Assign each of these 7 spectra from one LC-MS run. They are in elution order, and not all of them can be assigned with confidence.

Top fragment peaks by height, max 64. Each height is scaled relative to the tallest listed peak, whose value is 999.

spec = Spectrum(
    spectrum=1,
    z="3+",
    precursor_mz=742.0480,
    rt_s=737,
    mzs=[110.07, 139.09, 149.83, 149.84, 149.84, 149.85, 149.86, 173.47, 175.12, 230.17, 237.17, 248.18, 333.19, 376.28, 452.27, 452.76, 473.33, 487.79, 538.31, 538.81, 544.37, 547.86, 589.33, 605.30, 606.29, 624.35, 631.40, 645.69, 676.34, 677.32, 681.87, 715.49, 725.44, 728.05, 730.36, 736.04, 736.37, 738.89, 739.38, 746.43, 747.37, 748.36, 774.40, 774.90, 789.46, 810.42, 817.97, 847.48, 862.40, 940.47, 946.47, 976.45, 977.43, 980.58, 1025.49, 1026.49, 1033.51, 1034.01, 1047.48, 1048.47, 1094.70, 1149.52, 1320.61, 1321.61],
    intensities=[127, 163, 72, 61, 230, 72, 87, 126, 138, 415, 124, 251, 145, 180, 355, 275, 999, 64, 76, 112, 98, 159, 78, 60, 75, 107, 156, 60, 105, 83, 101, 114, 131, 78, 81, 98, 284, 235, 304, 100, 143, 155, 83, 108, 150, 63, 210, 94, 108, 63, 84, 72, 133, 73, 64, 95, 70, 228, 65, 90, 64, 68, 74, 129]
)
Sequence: (+229.16)-NK(+229.16)SDATTAN(+0.98)DAASANASR - probable, 90%
Source protein: RNA polymerase II degradation factor 1 (CTHT_0035110, G0S6P4)
Protein positions: 127-144
Precursor neutral mass: 2223.122 Da
Matched peaks: {"y1": 175.12, "tag ion": 230.17, "y3": 333.19, "b4^2": 452.27, "b5^2": 487.79, "b6^2": 538.31, "y6": 605.30, "b8^2": 624.35, "y7": 676.34, "b9^2": 681.87, "b10-H2O^2": 730.36, "parent-H2O^3": 736.04, "parent-NH3^3": 736.37, "b10^2": 739.38, "y8": 747.37, "b11^2": 774.90, "b12^2": 810.42, "y9": 862.40, "b15^2": 946.47, "y10": 977.43, "b17^2": 1025.49, "y11": 1048.47, "y12": 1149.52, "y14": 1321.61}

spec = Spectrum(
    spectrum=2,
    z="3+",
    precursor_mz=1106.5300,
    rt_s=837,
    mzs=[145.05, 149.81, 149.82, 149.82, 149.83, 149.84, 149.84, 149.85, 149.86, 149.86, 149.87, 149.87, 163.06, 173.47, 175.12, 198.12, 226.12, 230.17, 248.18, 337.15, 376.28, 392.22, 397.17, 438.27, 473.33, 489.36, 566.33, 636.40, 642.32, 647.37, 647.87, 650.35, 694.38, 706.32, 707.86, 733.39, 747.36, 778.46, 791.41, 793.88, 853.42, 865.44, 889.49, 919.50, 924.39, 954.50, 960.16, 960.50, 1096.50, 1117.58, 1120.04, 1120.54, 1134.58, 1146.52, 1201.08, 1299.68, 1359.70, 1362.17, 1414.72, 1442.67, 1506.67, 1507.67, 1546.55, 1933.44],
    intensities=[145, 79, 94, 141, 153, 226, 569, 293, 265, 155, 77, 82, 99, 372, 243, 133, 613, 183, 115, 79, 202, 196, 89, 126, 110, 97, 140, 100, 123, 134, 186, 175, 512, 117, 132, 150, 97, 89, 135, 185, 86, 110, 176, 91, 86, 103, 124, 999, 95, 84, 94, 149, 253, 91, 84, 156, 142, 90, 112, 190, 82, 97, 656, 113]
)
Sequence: (+229.16)-AHQQPQSQPQPQPQPAQSAQSMPTM(+15.99)ADR selected as M+2 - favoured, 80%; (+229.16)-AHQQPQSQPQPQPQPAQSAQSM(+15.99)PTMADR selected as M+2 - outside chance, 5%
The doubt is over which residue is modified.
Source protein: mRNA-capping enzyme subunit beta (CTHT_0018180, G0S2R4)
Protein positions: 446-473
Precursor neutral mass: 3316.568 Da (M+2 peak)
Matched peaks (best match): {"y1": 175.12, "tag ion": 230.17, "b2": 438.27, "b3": 566.33, "y6-CH4SO": 642.32, "b4": 694.38, "y6": 706.32, "b6": 919.50, "y8": 924.39, "b8": 1134.58, "y21-H2O^2": 1146.52, "b10": 1359.70, "y14-CH4SO": 1442.67, "y14": 1506.67, "y14 iso1": 1507.67}

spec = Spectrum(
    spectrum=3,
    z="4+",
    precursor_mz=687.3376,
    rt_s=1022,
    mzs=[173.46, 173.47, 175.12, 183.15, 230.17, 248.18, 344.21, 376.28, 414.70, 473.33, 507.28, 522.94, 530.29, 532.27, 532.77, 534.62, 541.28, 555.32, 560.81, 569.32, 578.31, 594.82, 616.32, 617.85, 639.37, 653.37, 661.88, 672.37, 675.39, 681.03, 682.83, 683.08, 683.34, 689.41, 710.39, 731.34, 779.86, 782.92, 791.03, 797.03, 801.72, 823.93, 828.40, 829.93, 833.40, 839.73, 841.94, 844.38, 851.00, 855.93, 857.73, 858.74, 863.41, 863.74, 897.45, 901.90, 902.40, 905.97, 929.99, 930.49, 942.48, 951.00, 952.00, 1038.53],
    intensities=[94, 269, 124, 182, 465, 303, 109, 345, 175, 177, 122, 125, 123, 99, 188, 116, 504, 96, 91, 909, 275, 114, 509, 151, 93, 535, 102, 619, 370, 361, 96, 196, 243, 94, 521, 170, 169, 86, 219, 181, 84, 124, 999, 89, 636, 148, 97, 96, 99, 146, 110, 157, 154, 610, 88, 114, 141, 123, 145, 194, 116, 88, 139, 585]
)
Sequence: unassigned
Precursor neutral mass: 2745.321 Da

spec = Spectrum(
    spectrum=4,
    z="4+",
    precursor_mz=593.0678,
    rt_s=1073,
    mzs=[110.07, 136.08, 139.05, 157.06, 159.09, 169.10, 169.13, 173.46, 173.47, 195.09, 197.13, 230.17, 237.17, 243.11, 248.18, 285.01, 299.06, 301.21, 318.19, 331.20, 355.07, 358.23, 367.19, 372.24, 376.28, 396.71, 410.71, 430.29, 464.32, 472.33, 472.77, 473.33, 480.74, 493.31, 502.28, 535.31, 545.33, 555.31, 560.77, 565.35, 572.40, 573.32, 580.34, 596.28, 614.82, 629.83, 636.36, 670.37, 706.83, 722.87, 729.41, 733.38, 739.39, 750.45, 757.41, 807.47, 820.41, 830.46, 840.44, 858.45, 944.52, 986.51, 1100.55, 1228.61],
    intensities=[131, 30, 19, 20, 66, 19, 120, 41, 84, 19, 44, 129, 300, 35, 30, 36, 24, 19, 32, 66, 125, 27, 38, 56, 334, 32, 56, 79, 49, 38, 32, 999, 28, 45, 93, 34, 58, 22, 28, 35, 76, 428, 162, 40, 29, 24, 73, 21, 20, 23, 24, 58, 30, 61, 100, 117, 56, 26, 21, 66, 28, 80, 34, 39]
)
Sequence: (+229.16)-QGSAPSTQNQNSN(+0.98)GPVVPK(+229.16) - favoured, 75%; (+229.16)-QGSAPSTQNQN(+0.98)SNGPVVPK(+229.16) - outside chance, 10%
Source protein: Transcription factor SWI6 (CTHT_0064820, G0SG28)
Protein positions: 493-511
Precursor neutral mass: 2368.242 Da
Matched peaks (best match): {"internal AP": 169.10, "internal PV-CO": 169.13, "internal PV": 197.13, "tag ion": 230.17, "y2^2": 237.17, "internal QN": 243.11, "b1": 358.23, "y1": 376.28, "y2": 473.33, "b3": 502.28, "a4": 545.33, "b4-H2O": 555.31, "y3": 572.40, "b4": 573.32, "b5": 670.37, "a6": 729.41, "b6-H2O": 739.39, "b6": 757.41, "a7": 830.46, "b7-H2O": 840.44, "b7": 858.45, "b8": 986.51, "b9": 1100.55, "b10": 1228.61}

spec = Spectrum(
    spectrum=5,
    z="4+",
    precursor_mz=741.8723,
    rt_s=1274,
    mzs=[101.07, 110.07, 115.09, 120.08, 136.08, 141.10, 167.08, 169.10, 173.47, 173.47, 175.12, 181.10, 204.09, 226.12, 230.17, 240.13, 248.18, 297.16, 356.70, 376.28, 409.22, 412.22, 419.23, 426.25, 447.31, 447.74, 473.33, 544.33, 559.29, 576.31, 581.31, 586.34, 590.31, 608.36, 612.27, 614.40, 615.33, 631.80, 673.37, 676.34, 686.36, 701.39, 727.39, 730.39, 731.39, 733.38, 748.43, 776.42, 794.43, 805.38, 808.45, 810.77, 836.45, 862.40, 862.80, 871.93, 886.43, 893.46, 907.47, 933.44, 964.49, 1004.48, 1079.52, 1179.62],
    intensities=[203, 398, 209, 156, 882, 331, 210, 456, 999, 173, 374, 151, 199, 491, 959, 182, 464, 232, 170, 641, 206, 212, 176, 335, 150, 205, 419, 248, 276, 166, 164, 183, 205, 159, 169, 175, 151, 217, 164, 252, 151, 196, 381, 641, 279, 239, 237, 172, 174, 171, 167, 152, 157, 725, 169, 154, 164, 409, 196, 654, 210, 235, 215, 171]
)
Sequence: LGK(+229.16)EEETYLQPQSNNAAGESYPGPR - probable, 90%
Source protein: Phosphatase 2C-like protein (CTHT_0026620, G0S6L3)
Protein positions: 101-125
Precursor neutral mass: 2963.460 Da
Matched peaks: {"Imm-Q": 101.07, "Imm-Y": 136.08, "y1": 175.12, "tag ion": 230.17, "y4-NH3": 409.22, "y4": 426.25, "internal GK(+229.16)E": 544.33, "b8-H2O^2": 581.31, "b8^2": 590.31, "internal PQSNNA": 612.27, "internal GK(+229.16)EE": 673.37, "y6": 676.34, "y7": 805.38, "y8": 862.40, "y9": 933.44, "y10": 1004.48, "b8": 1179.62}

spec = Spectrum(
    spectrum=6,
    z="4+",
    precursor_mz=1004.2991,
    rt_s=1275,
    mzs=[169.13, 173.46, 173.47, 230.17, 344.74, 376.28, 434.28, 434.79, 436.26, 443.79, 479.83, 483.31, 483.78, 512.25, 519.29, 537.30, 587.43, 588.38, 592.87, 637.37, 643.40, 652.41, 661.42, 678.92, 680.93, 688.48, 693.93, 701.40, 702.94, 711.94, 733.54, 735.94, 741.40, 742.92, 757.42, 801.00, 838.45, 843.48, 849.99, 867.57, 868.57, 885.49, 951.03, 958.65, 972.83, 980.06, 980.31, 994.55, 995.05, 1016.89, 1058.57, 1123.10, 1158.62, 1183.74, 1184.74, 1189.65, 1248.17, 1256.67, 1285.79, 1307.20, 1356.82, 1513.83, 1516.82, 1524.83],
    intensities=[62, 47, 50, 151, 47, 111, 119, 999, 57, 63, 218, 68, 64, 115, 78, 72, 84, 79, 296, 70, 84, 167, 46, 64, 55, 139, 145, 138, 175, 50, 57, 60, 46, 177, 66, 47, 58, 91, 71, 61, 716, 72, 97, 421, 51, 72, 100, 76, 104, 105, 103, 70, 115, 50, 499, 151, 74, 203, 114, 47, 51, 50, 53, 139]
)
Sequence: (+229.16)-K(+229.16)TPT(+79.97)PPLQTPVAEGASSQSQNATPEPQK(+229.16)K(+229.16) - secure, 98%
Source protein: Maintenance of telomere capping protein 1 (CTHT_0074470, G0SI47)
Protein positions: 100-128
Precursor neutral mass: 4013.167 Da
Matched peaks: {"tag ion": 230.17, "b2^2": 344.74, "y1": 376.28, "b4-H3PO4^2": 434.79, "internal PPLQ": 436.26, "y4^2": 479.83, "b5-H3PO4^2": 483.31, "b4^2": 483.78, "internal PPLQT": 537.30, "b1": 587.43, "b7-H3PO4^2": 588.38, "y6^2": 592.87, "b7^2": 637.37, "y7^2": 643.40, "b8-H3PO4^2": 652.41, "y8^2": 678.92, "b2": 688.48, "b8^2": 701.40, "b9-H3PO4^2": 702.94, "y2": 733.54, "y9^2": 735.94, "b9-H2O^2": 742.92, "b11-H3PO4^2": 801.00, "y11^2": 843.48, "b11^2": 849.99, "b4-H3PO4": 868.57, "b12^2": 885.49, "y13^2": 951.03, "y4": 958.65, "y14^2": 994.55, "y14^2 iso1": 995.05, "y25^3": 1016.89, "y16^2": 1058.57, "y17^2": 1123.10, "y18^2": 1158.62, "y6": 1184.74, "y20-NH3^2": 1248.17, "y20^2": 1256.67, "y7": 1285.79, "y21^2": 1307.20, "y8": 1356.82, "y25^2": 1524.83}

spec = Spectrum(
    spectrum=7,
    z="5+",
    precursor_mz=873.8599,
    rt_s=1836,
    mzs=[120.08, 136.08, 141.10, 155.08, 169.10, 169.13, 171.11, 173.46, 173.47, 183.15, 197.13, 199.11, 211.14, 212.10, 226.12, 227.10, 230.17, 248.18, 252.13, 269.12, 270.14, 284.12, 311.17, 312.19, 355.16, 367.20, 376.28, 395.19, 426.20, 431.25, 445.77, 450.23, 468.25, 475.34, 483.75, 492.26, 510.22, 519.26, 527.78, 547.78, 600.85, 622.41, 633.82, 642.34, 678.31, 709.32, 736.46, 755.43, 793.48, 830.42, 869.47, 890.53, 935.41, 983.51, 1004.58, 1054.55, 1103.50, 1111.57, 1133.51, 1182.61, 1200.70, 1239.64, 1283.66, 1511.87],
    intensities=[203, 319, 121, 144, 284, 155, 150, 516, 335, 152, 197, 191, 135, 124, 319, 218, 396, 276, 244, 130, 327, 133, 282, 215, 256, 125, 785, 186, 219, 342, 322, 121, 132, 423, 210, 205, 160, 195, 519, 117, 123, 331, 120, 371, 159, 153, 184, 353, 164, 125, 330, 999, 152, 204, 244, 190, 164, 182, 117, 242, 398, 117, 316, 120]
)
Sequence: (+229.16)-SNPNLNNAGATPAPEPDAPQEAPTPATPITPVNPGNFVK(+229.16) selected as M+1 - probable, 90%
Source protein: LisH domain-containing protein (CTHT_0047260, G0S9V0)
Protein positions: 698-736
Precursor neutral mass: 4364.263 Da (M+1 peak)
Matched peaks: {"Imm-F": 120.08, "internal PA-CO": 141.10, "internal PG": 155.08, "internal PA": 169.10, "internal PV-CO": 169.13, "internal TP-CO": 171.11, "internal PI-CO": 183.15, "internal PV": 197.13, "internal TP": 199.11, "internal PI": 211.14, "internal NP": 212.10, "internal PQ": 226.12, "internal PE": 227.10, "tag ion": 230.17, "internal ATP-H2O": 252.13, "internal NPG": 269.12, "internal ATP": 270.14, "internal PDA": 284.12, "internal PVN": 311.17, "internal TPI": 312.19, "internal PQE": 355.16, "internal TPAP": 367.20, "y1": 376.28, "internal PAPE": 395.19, "internal APQE": 426.20, "b2": 431.25, "y6^2": 445.77, "internal PTPAT": 468.25, "y2": 475.34, "internal PEPDA": 510.22, "y9^2": 600.85, "y3": 622.41, "b4": 642.34, "y4": 736.46, "b5": 755.43, "y5": 793.48, "b6": 869.47, "y6": 890.53, "b7": 983.51, "y7": 1004.58, "b8": 1054.55, "b9": 1111.57, "b10": 1182.61, "y9": 1200.70, "b11": 1283.66, "y12": 1511.87}

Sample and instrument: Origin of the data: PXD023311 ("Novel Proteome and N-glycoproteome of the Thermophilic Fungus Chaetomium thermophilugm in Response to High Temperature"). The specimen is from Thermochaetoides thermophila. Experimental condition: strain: CGMCC 3.17990; material: mycelium; medium: CCM medium; time: 3 days growth; temperature: 30, 50 and 55 °C mixed in one TMT set; fraction: 2. Proteins were subjected to digestion with trypsin. Data were collected with HCD fragmentation on Q Exactive Plus.